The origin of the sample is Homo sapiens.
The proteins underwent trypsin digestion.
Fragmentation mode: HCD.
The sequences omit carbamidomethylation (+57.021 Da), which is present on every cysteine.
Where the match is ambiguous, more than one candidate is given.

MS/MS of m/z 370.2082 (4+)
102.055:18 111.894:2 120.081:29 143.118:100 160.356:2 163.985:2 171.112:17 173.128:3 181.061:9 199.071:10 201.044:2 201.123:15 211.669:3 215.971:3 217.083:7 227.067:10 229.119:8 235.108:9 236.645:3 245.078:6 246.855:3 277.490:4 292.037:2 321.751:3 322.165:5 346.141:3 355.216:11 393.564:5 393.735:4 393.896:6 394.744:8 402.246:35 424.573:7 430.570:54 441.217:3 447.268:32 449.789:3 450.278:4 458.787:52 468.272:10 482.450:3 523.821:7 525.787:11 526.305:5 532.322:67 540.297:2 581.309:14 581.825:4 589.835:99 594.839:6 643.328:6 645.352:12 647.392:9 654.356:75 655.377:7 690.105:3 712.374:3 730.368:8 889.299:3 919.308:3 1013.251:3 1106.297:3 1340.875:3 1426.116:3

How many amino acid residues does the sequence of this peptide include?
The peptide is 13 residues long.

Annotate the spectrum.
  447.268 y4
  402.246 y7 2+ +RSI
  458.787 y8 2+ +L
  532.322 y9 2+ +F
  355.216 y9 3+
  589.835 y10 2+ +D
  654.356 y11 2+ +E
  171.112 b2 +AV
  393.735 y7-NH3 2+
  450.278 y8-NH3 2+
  645.352 y11-H2O 2+
  143.118 a2
  173.128 int(SI-CO)
  201.123 int(SI)
  217.083 int(ED-CO)
  227.067 int(ED-H2O)
  229.119 int(VE)
  245.078 int(ED)
  102.055 immonium E
  120.081 immonium F

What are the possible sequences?
AVEDFLRSIGRSK
ID confidence: almost certain

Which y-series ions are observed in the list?
y4, y7, y8, y9, y10 and y11.

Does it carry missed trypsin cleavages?
Uncut after R7 and R11; total 2.

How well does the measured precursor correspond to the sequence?
We calculate m/z 370.2085, so the error is -0.8 ppm.